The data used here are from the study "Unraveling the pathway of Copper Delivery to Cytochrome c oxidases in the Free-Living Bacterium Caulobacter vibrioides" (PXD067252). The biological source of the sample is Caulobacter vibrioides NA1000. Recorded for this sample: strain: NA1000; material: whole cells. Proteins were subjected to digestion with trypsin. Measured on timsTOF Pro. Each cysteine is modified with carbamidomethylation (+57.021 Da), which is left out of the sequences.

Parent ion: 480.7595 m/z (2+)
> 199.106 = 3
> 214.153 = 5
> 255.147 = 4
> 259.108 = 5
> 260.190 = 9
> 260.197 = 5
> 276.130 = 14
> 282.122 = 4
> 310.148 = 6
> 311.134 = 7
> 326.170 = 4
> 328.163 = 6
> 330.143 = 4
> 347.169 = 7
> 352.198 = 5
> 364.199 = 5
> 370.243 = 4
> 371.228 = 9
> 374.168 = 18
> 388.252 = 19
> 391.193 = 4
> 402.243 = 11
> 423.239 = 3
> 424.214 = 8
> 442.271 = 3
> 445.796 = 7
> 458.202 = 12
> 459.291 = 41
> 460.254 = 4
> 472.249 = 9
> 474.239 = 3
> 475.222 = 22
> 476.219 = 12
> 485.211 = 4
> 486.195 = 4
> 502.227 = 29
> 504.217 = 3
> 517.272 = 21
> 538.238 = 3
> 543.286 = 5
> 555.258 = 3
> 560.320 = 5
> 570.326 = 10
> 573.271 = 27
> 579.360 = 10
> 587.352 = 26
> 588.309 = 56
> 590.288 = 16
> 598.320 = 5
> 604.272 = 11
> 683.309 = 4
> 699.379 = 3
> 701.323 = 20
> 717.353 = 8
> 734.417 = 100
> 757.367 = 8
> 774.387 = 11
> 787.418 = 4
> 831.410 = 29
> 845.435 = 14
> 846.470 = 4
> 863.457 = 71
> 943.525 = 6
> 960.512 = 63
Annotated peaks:
734.417	y6
863.457	y7
960.512	precursor
459.291	y4
502.227	b4
573.271	b5
587.352	y5
701.323	b6
388.252	y3
374.168	b3
570.326	y5-NH3
472.249	precursor-NH3(2+)
371.228	y3-NH3
347.169	FQA internal
328.163	QAQ internal
260.197	y2
485.211	b4-NH3
683.309	b6-H2O
370.243	y3-H2O
199.106	a2
442.271	y4-NH3
555.258	b5-H2O
What it could be:
1. PEFQAQLK (prob. 0.99)
Formula: C44H69N11O13 | Matched intensity: 56% | Protein: Tryptophan synthase beta chain (trpB, P12290) | Organism: Caulobacter vibrioides | Measured neutral mass: 959.504 Da | Termini: one end was not made by the enzyme